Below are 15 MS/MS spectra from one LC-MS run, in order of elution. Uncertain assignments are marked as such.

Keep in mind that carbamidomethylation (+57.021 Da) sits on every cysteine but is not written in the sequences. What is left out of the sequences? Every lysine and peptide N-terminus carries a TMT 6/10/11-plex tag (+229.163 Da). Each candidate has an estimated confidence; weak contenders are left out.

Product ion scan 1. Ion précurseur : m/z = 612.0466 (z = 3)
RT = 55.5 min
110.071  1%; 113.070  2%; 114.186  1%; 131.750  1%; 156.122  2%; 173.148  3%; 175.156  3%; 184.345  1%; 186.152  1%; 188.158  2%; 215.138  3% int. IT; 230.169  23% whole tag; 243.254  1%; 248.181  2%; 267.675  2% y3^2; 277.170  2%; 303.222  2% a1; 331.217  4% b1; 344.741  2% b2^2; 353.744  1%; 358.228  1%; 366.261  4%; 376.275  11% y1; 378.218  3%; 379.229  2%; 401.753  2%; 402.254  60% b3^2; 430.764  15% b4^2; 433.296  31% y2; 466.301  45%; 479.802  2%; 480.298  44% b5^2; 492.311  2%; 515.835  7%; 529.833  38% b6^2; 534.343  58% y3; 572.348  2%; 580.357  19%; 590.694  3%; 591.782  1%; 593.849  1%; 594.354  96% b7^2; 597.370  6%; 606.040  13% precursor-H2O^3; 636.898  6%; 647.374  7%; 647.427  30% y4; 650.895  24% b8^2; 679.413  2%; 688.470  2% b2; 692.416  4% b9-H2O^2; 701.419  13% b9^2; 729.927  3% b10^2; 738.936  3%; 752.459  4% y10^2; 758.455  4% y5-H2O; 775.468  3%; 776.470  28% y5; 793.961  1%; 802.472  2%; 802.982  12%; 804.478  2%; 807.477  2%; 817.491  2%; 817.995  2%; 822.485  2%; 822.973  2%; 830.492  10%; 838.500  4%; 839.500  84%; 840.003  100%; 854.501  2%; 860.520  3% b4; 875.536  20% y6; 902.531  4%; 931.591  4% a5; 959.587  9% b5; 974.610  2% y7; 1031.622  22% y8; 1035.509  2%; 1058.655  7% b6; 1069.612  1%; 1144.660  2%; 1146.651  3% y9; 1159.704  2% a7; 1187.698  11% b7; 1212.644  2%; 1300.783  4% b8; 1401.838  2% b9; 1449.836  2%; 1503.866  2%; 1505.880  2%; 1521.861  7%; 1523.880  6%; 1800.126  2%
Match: TKDGVVEITGK, 0.99
Modifications: only the fixed ones
Calculated mass: 1833.1180 Da

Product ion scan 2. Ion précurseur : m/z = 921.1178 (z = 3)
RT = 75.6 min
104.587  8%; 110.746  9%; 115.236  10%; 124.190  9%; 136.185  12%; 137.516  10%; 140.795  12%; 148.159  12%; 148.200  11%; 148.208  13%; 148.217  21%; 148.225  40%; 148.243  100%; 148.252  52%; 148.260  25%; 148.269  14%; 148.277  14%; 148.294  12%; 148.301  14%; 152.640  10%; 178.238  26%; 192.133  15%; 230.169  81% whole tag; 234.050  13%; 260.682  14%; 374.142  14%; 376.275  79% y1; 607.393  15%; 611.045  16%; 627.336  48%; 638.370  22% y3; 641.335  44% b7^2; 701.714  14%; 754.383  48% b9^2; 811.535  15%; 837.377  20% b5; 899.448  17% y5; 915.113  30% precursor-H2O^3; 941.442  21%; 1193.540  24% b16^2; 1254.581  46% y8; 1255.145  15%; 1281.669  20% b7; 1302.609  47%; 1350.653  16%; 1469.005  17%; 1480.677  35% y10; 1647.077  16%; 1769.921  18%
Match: GFNCESKPEPEETCFDK, 0.90
Modifications: only the fixed ones
Calculated mass: 2760.3344 Da

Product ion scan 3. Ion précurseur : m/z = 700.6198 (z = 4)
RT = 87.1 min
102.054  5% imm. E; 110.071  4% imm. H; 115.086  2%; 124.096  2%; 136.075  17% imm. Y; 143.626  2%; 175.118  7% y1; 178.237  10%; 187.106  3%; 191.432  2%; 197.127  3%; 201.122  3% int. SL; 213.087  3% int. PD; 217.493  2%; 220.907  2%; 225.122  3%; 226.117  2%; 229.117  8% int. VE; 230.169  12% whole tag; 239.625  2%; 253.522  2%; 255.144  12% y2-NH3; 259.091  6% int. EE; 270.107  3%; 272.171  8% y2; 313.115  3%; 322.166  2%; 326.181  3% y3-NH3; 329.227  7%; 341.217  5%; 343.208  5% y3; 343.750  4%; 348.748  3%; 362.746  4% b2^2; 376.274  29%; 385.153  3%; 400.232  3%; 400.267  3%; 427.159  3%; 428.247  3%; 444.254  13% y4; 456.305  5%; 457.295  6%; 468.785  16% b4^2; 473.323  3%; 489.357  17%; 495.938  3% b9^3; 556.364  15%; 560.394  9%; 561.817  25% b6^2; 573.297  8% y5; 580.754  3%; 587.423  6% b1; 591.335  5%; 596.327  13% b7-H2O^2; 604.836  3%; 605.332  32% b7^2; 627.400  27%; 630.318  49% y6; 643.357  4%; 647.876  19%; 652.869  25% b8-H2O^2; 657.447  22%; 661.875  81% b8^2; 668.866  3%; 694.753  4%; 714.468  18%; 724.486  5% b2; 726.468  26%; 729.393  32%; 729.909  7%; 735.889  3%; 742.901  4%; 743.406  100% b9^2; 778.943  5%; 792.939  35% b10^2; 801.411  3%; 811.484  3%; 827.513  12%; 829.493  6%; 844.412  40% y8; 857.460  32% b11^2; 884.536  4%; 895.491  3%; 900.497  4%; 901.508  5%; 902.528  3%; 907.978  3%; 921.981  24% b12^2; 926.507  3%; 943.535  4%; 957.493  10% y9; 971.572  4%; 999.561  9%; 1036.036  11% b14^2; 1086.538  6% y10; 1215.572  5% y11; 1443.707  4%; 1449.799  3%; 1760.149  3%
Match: KHPDADSLYVEEIDVGETAPR, 0.99
Modifications: only the fixed ones
Calculated mass: 2798.4492 Da
Probable second peptide in the scan: QVVAVTGDGTNDGPALK (3+), giving y1 376.274, b2 457.295, y2 489.357, b3 556.364, y3 560.394, b4 627.400, y4 657.447, y5 714.468, b5 726.468, b6 827.513, y6 829.493, b7 884.536, y7 943.535, b8 999.561

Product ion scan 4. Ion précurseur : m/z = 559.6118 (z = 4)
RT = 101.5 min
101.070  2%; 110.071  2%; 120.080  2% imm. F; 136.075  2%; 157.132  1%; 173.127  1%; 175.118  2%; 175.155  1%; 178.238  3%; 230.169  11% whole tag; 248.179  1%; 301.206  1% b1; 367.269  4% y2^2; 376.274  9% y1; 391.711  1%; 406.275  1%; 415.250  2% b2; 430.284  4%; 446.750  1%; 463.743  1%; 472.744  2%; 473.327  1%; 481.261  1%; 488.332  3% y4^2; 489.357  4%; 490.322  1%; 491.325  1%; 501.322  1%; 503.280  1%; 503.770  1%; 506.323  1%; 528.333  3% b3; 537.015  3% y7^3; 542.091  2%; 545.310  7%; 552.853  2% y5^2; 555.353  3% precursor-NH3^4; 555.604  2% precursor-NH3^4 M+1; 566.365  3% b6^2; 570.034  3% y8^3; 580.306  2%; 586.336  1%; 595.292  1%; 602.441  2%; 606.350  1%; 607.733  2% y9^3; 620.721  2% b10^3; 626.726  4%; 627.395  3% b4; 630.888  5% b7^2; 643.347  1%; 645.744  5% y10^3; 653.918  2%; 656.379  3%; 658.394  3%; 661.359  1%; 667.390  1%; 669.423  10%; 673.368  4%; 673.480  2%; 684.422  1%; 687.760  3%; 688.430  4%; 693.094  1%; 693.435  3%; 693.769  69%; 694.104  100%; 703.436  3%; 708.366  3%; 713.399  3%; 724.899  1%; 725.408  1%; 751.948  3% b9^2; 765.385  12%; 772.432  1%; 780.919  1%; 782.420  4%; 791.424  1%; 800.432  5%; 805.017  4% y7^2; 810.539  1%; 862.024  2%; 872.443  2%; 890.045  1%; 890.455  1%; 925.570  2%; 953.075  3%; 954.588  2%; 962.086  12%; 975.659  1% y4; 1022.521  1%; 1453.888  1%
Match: ANLVFKEIEKK, 0.99
Modifications: only the fixed ones
Calculated mass: 2234.4174 Da
Probable second peptide in the scan: LDSLQDTGIDHHALLK (4+), giving y2 489.357, b3 545.310, y3 602.441, b4 658.394, y4 673.480, y5 810.539

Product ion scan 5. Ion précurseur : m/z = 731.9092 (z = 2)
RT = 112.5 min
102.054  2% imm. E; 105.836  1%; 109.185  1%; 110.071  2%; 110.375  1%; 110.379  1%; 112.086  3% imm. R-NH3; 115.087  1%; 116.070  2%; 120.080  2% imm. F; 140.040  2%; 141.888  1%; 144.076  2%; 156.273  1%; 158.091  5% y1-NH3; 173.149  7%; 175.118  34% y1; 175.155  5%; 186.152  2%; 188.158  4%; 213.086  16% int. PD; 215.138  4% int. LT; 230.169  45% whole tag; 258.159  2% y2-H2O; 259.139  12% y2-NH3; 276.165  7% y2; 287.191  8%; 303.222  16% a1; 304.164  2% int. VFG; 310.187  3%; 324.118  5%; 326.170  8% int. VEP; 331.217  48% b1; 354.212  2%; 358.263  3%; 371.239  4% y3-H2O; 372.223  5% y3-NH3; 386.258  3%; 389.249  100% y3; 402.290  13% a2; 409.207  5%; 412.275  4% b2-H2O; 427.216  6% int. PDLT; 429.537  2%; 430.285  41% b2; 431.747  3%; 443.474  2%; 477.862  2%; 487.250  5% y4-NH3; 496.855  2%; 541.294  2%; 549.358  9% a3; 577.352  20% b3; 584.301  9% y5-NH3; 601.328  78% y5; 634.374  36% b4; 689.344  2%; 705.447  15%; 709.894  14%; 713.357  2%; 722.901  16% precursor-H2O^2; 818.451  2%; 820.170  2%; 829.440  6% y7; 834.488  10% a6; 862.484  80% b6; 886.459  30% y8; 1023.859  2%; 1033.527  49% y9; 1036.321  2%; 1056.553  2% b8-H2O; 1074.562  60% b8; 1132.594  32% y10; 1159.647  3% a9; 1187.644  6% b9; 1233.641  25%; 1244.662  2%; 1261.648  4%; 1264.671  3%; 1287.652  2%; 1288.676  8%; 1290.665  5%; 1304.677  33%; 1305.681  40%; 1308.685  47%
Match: TVFGVEPDLTR, 0.99
Modifications: only the fixed ones
Calculated mass: 1461.8030 Da

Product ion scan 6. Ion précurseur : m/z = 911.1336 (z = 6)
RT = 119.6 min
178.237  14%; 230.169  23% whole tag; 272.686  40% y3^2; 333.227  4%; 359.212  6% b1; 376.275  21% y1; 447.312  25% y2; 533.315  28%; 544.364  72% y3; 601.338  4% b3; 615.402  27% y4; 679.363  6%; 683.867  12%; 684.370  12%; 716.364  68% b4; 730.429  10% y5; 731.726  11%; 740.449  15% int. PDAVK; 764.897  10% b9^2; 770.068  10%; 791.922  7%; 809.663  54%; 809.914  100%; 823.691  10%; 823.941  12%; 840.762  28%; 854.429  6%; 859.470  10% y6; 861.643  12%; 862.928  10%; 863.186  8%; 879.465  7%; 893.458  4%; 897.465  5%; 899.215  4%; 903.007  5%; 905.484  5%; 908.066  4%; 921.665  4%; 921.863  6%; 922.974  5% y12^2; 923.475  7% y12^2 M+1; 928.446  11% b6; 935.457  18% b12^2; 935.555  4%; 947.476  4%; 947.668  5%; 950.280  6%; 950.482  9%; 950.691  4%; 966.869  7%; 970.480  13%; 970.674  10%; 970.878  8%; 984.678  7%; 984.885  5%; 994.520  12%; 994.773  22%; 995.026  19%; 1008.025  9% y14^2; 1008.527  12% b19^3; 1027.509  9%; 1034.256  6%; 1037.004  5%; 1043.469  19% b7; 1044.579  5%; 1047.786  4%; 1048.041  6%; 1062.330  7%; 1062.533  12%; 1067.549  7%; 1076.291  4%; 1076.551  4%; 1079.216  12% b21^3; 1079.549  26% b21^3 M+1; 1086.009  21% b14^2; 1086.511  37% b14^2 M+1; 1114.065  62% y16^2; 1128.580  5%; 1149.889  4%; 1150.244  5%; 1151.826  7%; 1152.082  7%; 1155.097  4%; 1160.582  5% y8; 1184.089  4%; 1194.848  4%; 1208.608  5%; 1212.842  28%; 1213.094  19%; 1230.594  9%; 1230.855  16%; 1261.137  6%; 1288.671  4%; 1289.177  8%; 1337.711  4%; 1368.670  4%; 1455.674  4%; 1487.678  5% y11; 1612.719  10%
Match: EIEDPDDQKPEDWDERPKIPDPDAVKPDDWDEDAPAK, 0.99
Modifications: only the fixed ones
Calculated mass: 5460.7500 Da

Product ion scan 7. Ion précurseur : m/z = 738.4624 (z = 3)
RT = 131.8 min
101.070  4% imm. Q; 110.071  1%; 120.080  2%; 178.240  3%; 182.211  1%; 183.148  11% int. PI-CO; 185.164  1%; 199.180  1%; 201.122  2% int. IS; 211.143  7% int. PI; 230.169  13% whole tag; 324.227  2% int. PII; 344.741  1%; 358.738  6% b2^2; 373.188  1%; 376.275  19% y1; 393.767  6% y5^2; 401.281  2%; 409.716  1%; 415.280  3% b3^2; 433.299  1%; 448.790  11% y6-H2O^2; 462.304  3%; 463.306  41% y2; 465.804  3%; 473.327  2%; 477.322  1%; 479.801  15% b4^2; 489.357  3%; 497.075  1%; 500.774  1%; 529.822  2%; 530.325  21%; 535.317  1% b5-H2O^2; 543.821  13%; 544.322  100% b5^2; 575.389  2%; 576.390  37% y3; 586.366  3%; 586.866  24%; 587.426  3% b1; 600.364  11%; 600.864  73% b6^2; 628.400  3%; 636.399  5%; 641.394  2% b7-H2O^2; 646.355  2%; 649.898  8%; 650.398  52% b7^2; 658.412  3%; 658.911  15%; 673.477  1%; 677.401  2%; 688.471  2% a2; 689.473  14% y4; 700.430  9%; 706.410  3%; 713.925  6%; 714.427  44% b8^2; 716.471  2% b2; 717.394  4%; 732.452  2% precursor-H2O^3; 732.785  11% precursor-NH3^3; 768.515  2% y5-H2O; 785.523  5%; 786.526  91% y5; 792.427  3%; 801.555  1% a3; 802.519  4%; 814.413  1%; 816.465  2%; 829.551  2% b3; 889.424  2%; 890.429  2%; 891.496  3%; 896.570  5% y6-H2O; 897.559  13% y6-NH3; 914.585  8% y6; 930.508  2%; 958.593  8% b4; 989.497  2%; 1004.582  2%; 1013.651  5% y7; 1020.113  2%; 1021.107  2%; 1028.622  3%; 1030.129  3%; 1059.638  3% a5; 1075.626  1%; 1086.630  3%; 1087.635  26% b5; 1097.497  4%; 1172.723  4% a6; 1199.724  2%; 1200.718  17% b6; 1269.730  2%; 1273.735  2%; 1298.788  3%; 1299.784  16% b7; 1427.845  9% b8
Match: KELEEIVQPIISK, 0.99
Modifications: only the fixed ones
Calculated mass: 2212.3651 Da

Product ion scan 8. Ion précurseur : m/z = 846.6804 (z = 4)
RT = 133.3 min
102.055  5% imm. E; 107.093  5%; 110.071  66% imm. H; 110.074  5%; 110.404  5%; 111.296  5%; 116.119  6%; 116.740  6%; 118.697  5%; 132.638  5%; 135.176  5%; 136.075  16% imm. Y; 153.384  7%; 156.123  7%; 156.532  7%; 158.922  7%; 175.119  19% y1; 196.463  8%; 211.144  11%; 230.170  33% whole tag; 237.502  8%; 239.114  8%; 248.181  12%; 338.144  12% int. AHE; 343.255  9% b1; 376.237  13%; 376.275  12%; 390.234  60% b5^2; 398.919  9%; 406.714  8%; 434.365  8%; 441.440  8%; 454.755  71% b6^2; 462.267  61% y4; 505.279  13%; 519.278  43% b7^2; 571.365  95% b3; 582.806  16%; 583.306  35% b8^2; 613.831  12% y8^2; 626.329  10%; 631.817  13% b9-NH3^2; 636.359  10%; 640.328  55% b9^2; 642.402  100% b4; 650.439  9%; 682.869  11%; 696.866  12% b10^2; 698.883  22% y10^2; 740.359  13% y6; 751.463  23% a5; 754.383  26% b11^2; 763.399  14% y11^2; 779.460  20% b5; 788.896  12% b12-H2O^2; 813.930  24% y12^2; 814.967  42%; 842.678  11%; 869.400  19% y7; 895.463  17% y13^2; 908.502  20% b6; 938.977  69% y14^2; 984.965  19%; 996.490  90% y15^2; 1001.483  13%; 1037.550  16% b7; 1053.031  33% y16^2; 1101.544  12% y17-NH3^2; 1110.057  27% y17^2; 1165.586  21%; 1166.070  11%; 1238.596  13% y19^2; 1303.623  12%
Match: LLDAHEEQNIDSYTEAVKEYDSISR, 0.99
Modifications: only the fixed ones
Calculated mass: 3382.6934 Da

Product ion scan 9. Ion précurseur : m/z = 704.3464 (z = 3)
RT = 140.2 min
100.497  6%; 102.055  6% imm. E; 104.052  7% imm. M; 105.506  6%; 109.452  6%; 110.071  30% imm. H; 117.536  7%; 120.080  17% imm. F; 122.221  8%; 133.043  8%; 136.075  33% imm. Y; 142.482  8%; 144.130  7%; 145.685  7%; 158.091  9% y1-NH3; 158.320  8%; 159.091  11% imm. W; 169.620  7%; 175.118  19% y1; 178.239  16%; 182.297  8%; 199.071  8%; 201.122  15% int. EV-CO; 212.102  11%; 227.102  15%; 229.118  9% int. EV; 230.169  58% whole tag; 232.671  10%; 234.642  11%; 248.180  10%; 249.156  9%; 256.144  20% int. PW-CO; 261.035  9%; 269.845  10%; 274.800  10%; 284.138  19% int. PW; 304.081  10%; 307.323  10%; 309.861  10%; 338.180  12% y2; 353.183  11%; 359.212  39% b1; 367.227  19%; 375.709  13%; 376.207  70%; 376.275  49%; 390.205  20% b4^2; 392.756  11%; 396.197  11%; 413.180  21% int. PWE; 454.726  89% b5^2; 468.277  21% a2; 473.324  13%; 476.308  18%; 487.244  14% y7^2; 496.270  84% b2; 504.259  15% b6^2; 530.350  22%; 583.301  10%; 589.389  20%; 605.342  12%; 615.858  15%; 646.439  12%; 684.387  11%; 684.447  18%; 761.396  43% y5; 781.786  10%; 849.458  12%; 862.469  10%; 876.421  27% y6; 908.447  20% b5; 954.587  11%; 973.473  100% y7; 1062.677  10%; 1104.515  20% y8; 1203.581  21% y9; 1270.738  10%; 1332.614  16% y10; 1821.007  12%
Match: EHPWEVMPDLYFYR, 0.99
Modifications: only the fixed ones
Calculated mass: 2110.0185 Da

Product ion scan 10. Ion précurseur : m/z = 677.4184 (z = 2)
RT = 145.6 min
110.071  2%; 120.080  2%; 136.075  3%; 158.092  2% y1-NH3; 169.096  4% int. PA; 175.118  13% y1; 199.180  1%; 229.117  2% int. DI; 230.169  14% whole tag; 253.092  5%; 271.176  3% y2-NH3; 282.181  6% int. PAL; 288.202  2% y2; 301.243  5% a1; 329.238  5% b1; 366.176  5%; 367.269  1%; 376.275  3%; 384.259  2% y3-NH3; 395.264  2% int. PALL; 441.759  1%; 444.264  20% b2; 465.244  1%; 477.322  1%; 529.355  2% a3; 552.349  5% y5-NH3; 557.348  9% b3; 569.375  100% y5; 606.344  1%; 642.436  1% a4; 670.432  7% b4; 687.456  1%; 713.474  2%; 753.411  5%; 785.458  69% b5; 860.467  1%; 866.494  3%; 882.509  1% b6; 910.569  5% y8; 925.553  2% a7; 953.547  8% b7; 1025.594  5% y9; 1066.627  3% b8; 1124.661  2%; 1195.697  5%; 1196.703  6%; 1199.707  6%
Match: VDILDPALLR, 0.99
Modifications: only the fixed ones
Calculated mass: 1352.8230 Da

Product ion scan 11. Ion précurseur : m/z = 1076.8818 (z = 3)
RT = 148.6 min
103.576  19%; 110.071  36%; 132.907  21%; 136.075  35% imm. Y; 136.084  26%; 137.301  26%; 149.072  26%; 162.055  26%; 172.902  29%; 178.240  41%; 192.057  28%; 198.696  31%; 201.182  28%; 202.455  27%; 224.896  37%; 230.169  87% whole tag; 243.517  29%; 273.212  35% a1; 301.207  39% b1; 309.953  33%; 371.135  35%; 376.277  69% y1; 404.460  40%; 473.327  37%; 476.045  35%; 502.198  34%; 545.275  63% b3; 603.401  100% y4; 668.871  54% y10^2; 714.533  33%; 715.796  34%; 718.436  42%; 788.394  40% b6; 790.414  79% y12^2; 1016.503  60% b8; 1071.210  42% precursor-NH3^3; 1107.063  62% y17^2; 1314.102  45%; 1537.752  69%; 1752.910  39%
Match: AEDGSVIDYELIDQDARDLYDAGVK, 0.90
Modifications: only the fixed ones
Calculated mass: 3227.6240 Da

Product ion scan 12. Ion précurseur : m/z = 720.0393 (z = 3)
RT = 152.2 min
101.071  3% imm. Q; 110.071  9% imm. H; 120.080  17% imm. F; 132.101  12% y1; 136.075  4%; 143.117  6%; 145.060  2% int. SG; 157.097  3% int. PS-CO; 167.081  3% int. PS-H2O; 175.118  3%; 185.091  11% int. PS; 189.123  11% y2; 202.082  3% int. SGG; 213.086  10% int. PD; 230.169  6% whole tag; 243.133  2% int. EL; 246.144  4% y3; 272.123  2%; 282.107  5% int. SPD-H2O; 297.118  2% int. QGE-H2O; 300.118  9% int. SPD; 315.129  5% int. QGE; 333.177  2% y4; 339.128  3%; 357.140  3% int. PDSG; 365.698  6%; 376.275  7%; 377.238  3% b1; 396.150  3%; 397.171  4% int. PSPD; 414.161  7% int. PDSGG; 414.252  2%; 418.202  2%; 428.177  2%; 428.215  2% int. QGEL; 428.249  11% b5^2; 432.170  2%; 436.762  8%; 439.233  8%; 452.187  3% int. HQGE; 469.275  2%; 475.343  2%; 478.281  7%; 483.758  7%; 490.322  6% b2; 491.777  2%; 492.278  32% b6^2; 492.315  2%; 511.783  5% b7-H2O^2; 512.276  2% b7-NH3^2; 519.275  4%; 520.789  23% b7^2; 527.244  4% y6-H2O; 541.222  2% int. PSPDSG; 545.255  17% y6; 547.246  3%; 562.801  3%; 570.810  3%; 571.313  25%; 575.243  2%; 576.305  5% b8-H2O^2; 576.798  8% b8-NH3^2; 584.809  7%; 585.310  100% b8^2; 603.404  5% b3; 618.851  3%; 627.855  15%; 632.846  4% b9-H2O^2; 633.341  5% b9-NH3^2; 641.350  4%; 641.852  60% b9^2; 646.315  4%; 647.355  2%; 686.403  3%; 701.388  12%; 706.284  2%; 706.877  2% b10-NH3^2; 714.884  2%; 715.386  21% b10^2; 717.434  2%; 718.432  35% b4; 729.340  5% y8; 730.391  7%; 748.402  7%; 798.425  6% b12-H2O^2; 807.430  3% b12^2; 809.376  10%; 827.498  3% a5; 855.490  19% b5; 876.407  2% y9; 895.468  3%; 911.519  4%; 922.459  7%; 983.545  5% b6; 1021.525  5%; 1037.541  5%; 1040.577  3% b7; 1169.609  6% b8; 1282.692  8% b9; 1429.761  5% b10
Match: FLLDHQGELFPSPDSGGL, 0.99
Modifications: only the fixed ones
Calculated mass: 2157.0945 Da

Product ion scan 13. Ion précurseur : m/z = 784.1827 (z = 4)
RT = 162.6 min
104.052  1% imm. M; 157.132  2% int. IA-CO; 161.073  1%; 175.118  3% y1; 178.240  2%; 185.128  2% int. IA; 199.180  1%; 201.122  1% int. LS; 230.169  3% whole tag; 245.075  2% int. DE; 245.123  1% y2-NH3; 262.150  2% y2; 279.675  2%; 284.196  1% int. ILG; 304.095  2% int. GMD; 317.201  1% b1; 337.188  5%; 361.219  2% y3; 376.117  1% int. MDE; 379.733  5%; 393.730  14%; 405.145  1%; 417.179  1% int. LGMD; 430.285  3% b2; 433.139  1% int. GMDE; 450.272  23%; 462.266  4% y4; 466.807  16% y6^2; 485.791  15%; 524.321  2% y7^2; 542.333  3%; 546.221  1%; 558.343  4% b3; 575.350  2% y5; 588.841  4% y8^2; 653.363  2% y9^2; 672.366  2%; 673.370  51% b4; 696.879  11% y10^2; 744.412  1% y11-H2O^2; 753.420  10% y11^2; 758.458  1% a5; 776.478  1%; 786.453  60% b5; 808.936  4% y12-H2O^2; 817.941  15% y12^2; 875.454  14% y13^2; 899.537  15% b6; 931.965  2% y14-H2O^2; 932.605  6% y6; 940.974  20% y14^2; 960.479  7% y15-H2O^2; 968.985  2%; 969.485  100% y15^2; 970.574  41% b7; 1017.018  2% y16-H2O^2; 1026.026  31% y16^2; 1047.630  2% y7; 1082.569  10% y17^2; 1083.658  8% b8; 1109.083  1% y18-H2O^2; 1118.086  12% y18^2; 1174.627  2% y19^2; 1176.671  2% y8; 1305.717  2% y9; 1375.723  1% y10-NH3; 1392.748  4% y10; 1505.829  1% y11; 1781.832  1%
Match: SLQDIIAILGMDELSEEDKLTVSR, 0.99
Modifications: only the fixed ones
Calculated mass: 3132.6994 Da

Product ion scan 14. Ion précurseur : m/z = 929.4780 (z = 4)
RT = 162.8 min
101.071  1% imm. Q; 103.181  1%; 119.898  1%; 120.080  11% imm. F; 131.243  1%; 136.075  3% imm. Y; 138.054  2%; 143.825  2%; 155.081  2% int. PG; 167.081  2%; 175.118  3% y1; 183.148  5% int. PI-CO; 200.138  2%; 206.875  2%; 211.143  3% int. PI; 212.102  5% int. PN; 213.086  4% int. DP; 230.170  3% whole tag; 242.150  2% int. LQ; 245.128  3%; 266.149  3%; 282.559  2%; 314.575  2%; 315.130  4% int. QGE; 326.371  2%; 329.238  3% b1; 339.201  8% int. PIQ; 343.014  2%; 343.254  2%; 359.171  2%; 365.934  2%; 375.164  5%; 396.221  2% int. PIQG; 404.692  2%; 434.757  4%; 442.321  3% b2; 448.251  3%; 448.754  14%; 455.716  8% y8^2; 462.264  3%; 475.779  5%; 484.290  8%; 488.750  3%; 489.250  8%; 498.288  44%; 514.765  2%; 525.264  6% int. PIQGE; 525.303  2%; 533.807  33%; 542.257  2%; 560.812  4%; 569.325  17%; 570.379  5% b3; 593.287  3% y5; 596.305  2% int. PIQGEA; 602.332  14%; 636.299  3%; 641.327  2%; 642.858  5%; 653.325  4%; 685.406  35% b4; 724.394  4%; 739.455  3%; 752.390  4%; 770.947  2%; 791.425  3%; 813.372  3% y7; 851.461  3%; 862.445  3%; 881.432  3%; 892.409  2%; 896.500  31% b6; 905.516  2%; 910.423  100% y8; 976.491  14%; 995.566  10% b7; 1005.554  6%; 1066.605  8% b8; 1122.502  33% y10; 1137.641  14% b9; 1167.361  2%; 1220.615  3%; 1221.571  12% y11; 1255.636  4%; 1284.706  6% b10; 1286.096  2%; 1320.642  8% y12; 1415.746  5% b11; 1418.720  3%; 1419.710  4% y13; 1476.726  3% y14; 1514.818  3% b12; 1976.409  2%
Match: VLQDPNVAAFMVEPIQGEAGVVVPDPGYMMGVR, 0.99
Modifications: only the fixed ones
Calculated mass: 3713.8822 Da

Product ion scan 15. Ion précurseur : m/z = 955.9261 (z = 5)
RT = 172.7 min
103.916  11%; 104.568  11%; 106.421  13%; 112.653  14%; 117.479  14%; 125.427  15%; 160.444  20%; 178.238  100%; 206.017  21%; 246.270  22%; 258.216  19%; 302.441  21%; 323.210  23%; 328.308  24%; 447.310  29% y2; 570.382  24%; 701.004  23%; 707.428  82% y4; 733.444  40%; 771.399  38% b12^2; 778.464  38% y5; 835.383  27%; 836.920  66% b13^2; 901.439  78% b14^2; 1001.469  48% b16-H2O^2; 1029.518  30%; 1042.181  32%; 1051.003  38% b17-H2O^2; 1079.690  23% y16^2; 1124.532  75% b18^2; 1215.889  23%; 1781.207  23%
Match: QFAAIHAEAPEFMEMSVEQEILVTGIKVVDLLAPYAK, 0.60; other, 0.40

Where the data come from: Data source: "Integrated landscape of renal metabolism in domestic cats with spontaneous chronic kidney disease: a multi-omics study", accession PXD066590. The sample comes from Felis catus. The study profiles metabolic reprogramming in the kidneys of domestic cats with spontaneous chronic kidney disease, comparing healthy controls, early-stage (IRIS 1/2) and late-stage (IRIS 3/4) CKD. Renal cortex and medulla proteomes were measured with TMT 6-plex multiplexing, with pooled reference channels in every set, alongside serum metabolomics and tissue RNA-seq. The digest was prepared with trypsin. Run on Orbitrap Fusion Lumos.